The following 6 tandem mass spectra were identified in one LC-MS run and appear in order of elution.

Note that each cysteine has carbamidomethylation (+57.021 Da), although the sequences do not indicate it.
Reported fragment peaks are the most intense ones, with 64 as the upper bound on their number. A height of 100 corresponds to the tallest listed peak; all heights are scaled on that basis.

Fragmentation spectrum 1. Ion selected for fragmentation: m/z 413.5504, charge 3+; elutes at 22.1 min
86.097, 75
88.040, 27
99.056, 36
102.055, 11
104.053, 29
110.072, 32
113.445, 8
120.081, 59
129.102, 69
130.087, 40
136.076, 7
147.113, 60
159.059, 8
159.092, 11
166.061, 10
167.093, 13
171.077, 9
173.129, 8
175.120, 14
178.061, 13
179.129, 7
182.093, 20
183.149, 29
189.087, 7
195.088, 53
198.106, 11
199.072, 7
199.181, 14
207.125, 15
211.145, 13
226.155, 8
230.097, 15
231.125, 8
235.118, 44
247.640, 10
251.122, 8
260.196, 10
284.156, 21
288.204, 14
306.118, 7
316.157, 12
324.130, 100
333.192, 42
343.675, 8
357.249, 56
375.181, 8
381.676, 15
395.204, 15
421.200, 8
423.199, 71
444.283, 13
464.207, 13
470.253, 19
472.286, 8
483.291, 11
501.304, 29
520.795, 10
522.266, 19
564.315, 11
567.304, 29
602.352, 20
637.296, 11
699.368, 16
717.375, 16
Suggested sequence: GHEVVDTGSPIK
Confidence in the match: 99%
Explained peaks:
86.097, 75 imm L/I
88.040, 27 imm D
99.056, 36 unknown
102.055, 11 imm E
104.053, 29 unknown
110.072, 32 imm H
113.445, 8 unknown
120.081, 59 unknown
129.102, 69 y1-H2O
130.087, 40 y1-NH3
136.076, 7 unknown
147.113, 60 y1
159.059, 8 unknown
159.092, 11 unknown
166.061, 10 unknown
167.093, 13 a2
171.077, 9 unknown
173.129, 8 unknown
175.120, 14 unknown
178.061, 13 unknown
179.129, 7 y3^2
182.093, 20 unknown
183.149, 29 int(PI-CO)
189.087, 7 unknown
195.088, 53 b2
198.106, 11 unknown
199.072, 7 unknown
199.181, 14 unknown
207.125, 15 unknown
211.145, 13 int(PI)
226.155, 8 unknown
230.097, 15 unknown
231.125, 8 unknown
235.118, 44 unknown
247.640, 10 unknown
251.122, 8 unknown
260.196, 10 y2
284.156, 21 unknown
288.204, 14 unknown
306.118, 7 b3-H2O
316.157, 12 unknown
324.130, 100 b3
333.192, 42 unknown
343.675, 8 unknown
357.249, 56 y3
375.181, 8 unknown
381.676, 15 unknown
395.204, 15 a4
421.200, 8 unknown
423.199, 71 b4
444.283, 13 y4
464.207, 13 unknown
470.253, 19 unknown
472.286, 8 unknown
483.291, 11 y5-H2O
501.304, 29 y5
520.795, 10 unknown
522.266, 19 b5
564.315, 11 unknown
567.304, 29 unknown
602.352, 20 y6
637.296, 11 b6
699.368, 16 y7-H2O
717.375, 16 y7

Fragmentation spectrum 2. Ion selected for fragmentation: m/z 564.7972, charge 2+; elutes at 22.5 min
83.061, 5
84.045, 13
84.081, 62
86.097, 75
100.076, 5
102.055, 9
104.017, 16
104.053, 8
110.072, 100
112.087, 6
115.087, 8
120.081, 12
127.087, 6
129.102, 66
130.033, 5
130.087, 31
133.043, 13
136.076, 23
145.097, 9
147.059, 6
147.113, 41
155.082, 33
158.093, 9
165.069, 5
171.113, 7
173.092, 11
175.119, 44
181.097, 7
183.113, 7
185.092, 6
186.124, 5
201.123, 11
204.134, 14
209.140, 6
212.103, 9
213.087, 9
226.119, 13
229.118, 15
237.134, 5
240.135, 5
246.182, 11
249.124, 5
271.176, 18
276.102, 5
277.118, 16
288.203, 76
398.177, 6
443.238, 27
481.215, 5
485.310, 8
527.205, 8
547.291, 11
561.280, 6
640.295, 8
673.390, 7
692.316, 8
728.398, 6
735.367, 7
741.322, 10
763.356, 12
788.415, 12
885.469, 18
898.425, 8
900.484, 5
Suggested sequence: ATAPDNAEIVK
Confidence in the match: 90%
Explained peaks:
83.061, 5 unknown
84.045, 13 imm E-H2O
84.081, 62 imm K-NH3
86.097, 75 imm L/I
100.076, 5 unknown
102.055, 9 imm E
104.017, 16 unknown
104.053, 8 unknown
110.072, 100 unknown
112.087, 6 unknown
115.087, 8 unknown
120.081, 12 unknown
127.087, 6 unknown
129.102, 66 y1-H2O
130.033, 5 unknown
130.087, 31 y1-NH3
133.043, 13 unknown
136.076, 23 unknown
145.097, 9 a2
147.059, 6 unknown
147.113, 41 y1
155.082, 33 b2-H2O
158.093, 9 unknown
165.069, 5 unknown
171.113, 7 unknown
173.092, 11 b2
175.119, 44 unknown
181.097, 7 unknown
183.113, 7 unknown
185.092, 6 unknown
186.124, 5 unknown
201.123, 11 unknown
204.134, 14 unknown
209.140, 6 unknown
212.103, 9 unknown
213.087, 9 unknown
226.119, 13 b3-H2O
229.118, 15 unknown
237.134, 5 unknown
240.135, 5 unknown
246.182, 11 y2
249.124, 5 unknown
271.176, 18 unknown
276.102, 5 unknown
277.118, 16 unknown
288.203, 76 unknown
398.177, 6 unknown
443.238, 27 y8^2
481.215, 5 unknown
485.310, 8 unknown
527.205, 8 unknown
547.291, 11 unknown
561.280, 6 unknown
640.295, 8 int(PDNAEI)
673.390, 7 y6
692.316, 8 unknown
728.398, 6 unknown
735.367, 7 unknown
741.322, 10 unknown
763.356, 12 unknown
788.415, 12 y7
885.469, 18 y8
898.425, 8 unknown
900.484, 5 unknown

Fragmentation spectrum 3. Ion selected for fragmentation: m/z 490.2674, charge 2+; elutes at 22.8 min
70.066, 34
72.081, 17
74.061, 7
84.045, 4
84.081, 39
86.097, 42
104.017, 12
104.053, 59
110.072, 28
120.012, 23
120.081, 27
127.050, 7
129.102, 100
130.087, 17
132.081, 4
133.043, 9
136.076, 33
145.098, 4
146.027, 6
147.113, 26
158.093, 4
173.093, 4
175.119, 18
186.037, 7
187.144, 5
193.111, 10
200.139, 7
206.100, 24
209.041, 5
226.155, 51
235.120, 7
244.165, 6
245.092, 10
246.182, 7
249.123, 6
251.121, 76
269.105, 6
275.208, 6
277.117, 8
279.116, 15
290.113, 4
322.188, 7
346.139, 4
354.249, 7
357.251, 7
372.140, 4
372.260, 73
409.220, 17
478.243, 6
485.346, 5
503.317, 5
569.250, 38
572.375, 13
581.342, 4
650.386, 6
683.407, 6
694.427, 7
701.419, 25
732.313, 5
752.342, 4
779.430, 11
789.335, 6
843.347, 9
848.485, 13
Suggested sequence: MFESIPKK
Confidence in the match: 99%
Explained peaks:
70.066, 34 imm P
72.081, 17 unknown
74.061, 7 unknown
84.045, 4 imm E-H2O
84.081, 39 imm K-NH3
86.097, 42 imm L/I
104.017, 12 unknown
104.053, 59 imm M
110.072, 28 unknown
120.012, 23 unknown
120.081, 27 imm F
127.050, 7 unknown
129.102, 100 y1-H2O
130.087, 17 y1-NH3
132.081, 4 unknown
133.043, 9 unknown
136.076, 33 unknown
145.098, 4 unknown
146.027, 6 unknown
147.113, 26 y1
158.093, 4 unknown
173.093, 4 unknown
175.119, 18 unknown
186.037, 7 unknown
187.144, 5 unknown
193.111, 10 unknown
200.139, 7 unknown
206.100, 24 unknown
209.041, 5 unknown
226.155, 51 int(PK)
235.120, 7 unknown
244.165, 6 unknown
245.092, 10 unknown
246.182, 7 unknown
249.123, 6 int(FE-CO)
251.121, 76 a2
269.105, 6 unknown
275.208, 6 y2
277.117, 8 int(FE)
279.116, 15 b2
290.113, 4 unknown
322.188, 7 unknown
346.139, 4 unknown
354.249, 7 y3-H2O
357.251, 7 unknown
372.140, 4 unknown
372.260, 73 y3
409.220, 17 unknown
478.243, 6 unknown
485.346, 5 y4
503.317, 5 unknown
569.250, 38 unknown
572.375, 13 y5
581.342, 4 unknown
650.386, 6 unknown
683.407, 6 y6-H2O
694.427, 7 unknown
701.419, 25 y6
732.313, 5 unknown
752.342, 4 unknown
779.430, 11 unknown
789.335, 6 unknown
843.347, 9 unknown
848.485, 13 y7

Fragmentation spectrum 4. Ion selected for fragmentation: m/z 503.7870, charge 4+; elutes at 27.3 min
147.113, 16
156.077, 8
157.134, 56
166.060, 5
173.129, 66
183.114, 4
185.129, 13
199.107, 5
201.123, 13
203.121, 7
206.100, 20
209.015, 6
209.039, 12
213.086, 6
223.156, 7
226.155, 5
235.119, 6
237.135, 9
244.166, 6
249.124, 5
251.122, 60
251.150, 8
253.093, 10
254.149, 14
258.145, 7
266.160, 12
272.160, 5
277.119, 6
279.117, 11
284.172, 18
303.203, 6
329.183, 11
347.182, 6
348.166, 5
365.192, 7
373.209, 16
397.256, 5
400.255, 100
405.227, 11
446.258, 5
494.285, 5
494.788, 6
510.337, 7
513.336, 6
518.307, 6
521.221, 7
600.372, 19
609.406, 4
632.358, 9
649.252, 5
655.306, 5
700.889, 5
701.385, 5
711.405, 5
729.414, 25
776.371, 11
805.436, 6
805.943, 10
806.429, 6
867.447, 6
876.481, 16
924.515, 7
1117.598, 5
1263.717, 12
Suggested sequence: ALSIQVHPNKDEAVLLHK
Confidence in the match: 99%
Explained peaks:
147.113, 16 y1
156.077, 8 unknown
157.134, 56 a2
166.060, 5 unknown
173.129, 66 unknown
183.114, 4 unknown
185.129, 13 b2
199.107, 5 unknown
201.123, 13 unknown
203.121, 7 unknown
206.100, 20 unknown
209.015, 6 unknown
209.039, 12 unknown
213.086, 6 unknown
223.156, 7 unknown
226.155, 5 unknown
235.119, 6 unknown
237.135, 9 unknown
244.166, 6 a3
249.124, 5 unknown
251.122, 60 unknown
251.150, 8 unknown
253.093, 10 unknown
254.149, 14 b3-H2O
258.145, 7 unknown
266.160, 12 y2-H2O
272.160, 5 b3
277.119, 6 unknown
279.117, 11 unknown
284.172, 18 y2
303.203, 6 unknown
329.183, 11 int(SIQ)
347.182, 6 unknown
348.166, 5 unknown
365.192, 7 int(QVH)
373.209, 16 unknown
397.256, 5 y3
400.255, 100 unknown
405.227, 11 unknown
446.258, 5 unknown
494.285, 5 unknown
494.788, 6 unknown
510.337, 7 y4
513.336, 6 unknown
518.307, 6 unknown
521.221, 7 unknown
600.372, 19 unknown
609.406, 4 y5
632.358, 9 y11^2
649.252, 5 unknown
655.306, 5 int(PNKDEA)
700.889, 5 y12^2
701.385, 5 y12^2 M+1
711.405, 5 unknown
729.414, 25 unknown
776.371, 11 unknown
805.436, 6 y14-H2O^2
805.943, 10 y14-NH3^2
806.429, 6 unknown
867.447, 6 unknown
876.481, 16 unknown
924.515, 7 y8
1117.598, 5 unknown
1263.717, 12 y11

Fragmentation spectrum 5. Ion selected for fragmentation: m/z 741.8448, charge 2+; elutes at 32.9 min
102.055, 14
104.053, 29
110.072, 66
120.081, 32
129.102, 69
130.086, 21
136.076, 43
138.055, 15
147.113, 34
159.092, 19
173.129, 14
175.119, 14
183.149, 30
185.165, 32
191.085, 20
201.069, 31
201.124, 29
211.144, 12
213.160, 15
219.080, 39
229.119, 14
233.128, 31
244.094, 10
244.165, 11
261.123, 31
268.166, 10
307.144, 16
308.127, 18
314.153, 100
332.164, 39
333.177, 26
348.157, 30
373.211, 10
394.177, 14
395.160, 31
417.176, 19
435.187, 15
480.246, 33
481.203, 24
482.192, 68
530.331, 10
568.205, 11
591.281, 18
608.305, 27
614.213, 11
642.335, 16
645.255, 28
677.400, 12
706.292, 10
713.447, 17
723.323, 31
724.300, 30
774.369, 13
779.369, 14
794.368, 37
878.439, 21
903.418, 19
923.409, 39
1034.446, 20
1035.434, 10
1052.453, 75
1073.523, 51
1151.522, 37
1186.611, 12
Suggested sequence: MSLVEEADQFGEK
Confidence in the match: 99%
Explained peaks:
102.055, 14 imm E
104.053, 29 imm M
110.072, 66 unknown
120.081, 32 imm F
129.102, 69 y1-H2O
130.086, 21 y1-NH3
136.076, 43 unknown
138.055, 15 unknown
147.113, 34 y1
159.092, 19 unknown
173.129, 14 int(SL-CO)
175.119, 14 unknown
183.149, 30 unknown
185.165, 32 int(LV-CO)
191.085, 20 a2
201.069, 31 b2-H2O
201.124, 29 int(SL)
211.144, 12 unknown
213.160, 15 int(LV)
219.080, 39 b2
229.119, 14 int(VE)
233.128, 31 unknown
244.094, 10 int(DQ)
244.165, 11 unknown
261.123, 31 unknown
268.166, 10 unknown
307.144, 16 unknown
308.127, 18 unknown
314.153, 100 b3-H2O
332.164, 39 b3
333.177, 26 y3
348.157, 30 unknown
373.211, 10 unknown
394.177, 14 unknown
395.160, 31 unknown
417.176, 19 unknown
435.187, 15 unknown
480.246, 33 y4
481.203, 24 unknown
482.192, 68 unknown
530.331, 10 unknown
568.205, 11 unknown
591.281, 18 y5-NH3
608.305, 27 y5
614.213, 11 unknown
642.335, 16 unknown
645.255, 28 unknown
677.400, 12 unknown
706.292, 10 unknown
713.447, 17 unknown
723.323, 31 unknown
724.300, 30 unknown
774.369, 13 unknown
779.369, 14 unknown
794.368, 37 y7
878.439, 21 unknown
903.418, 19 unknown
923.409, 39 y8
1034.446, 20 y9-H2O
1035.434, 10 y9-NH3
1052.453, 75 y9
1073.523, 51 unknown
1151.522, 37 y10
1186.611, 12 unknown

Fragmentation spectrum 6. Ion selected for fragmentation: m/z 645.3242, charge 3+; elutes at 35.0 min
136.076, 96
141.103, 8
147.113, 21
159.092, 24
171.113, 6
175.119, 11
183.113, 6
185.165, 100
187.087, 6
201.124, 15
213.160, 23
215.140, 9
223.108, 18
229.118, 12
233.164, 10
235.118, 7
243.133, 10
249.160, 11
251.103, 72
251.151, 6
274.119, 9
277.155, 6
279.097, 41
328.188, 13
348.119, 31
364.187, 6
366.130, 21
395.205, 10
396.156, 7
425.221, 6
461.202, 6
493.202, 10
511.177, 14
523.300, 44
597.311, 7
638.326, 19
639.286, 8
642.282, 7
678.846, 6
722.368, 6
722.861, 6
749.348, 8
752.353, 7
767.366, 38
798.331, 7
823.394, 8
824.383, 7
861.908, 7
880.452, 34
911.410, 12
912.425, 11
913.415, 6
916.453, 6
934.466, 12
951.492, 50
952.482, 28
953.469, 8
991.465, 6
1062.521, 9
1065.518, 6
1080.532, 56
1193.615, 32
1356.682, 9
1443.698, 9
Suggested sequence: VIDYSYLEAIEDGYRK
Confidence in the match: 99%
Explained peaks:
136.076, 96 imm Y
141.103, 8 unknown
147.113, 21 y1
159.092, 24 unknown
171.113, 6 unknown
175.119, 11 unknown
183.113, 6 unknown
185.165, 100 a2
187.087, 6 unknown
201.124, 15 int(ID-CO)
213.160, 23 b2
215.140, 9 int(LE-CO)
223.108, 18 int(YS-CO)
229.118, 12 int(ID)
233.164, 10 unknown
235.118, 7 unknown
243.133, 10 int(LE)
249.160, 11 int(YL-CO)
251.103, 72 int(YS)
251.151, 6 unknown
274.119, 9 unknown
277.155, 6 int(YL)
279.097, 41 int(DY)
328.188, 13 b3
348.119, 31 int(DYS-H2O)
364.187, 6 int(SYL)
366.130, 21 int(DYS)
395.205, 10 unknown
396.156, 7 unknown
425.221, 6 unknown
461.202, 6 unknown
493.202, 10 unknown
511.177, 14 unknown
523.300, 44 y4
597.311, 7 y10^2
638.326, 19 y5
639.286, 8 unknown
642.282, 7 unknown
678.846, 6 y11^2
722.368, 6 unknown
722.861, 6 unknown
749.348, 8 unknown
752.353, 7 unknown
767.366, 38 y6
798.331, 7 unknown
823.394, 8 unknown
824.383, 7 unknown
861.908, 7 unknown
880.452, 34 y7
911.410, 12 unknown
912.425, 11 unknown
913.415, 6 unknown
916.453, 6 unknown
934.466, 12 y8-NH3
951.492, 50 y8
952.482, 28 unknown
953.469, 8 unknown
991.465, 6 unknown
1062.521, 9 y9-H2O
1065.518, 6 unknown
1080.532, 56 y9
1193.615, 32 y10
1356.682, 9 y11
1443.698, 9 unknown

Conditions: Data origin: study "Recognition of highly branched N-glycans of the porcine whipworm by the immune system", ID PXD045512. This one is from Trichuris suis. The digest was prepared with trypsin. Instrument = Q Exactive.